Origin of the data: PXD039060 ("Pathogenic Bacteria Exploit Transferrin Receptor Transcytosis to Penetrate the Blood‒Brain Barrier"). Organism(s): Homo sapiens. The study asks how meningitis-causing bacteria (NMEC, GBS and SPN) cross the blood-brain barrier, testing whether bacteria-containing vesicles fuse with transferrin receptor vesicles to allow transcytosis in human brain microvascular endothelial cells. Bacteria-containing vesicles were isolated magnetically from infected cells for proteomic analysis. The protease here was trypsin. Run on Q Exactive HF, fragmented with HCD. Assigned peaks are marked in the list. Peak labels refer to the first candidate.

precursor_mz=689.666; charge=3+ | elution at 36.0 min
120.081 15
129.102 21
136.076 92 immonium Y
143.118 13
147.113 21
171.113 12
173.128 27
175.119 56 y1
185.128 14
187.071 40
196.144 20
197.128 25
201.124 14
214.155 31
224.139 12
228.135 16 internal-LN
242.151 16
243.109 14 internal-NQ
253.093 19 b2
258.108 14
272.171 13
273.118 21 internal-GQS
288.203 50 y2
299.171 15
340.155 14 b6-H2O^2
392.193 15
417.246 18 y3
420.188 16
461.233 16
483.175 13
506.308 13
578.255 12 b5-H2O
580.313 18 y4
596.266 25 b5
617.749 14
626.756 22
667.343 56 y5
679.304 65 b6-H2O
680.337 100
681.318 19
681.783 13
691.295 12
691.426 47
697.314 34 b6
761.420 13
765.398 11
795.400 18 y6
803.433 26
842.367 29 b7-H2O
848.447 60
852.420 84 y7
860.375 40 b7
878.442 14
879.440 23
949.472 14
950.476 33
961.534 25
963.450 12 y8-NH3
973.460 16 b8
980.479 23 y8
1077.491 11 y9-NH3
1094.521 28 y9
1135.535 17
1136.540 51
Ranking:
- HDETLTYLNQGQSYEIR	99%
Theoretical neutral mass: 2065.9705 Da; Intensity explained: 46%; Bond coverage: 13 of 16; Observed mass: 2065.976 Da; Specificity: one end was not made by the enzyme; Order not fixed by the main ion series: H1-D2, E3-L5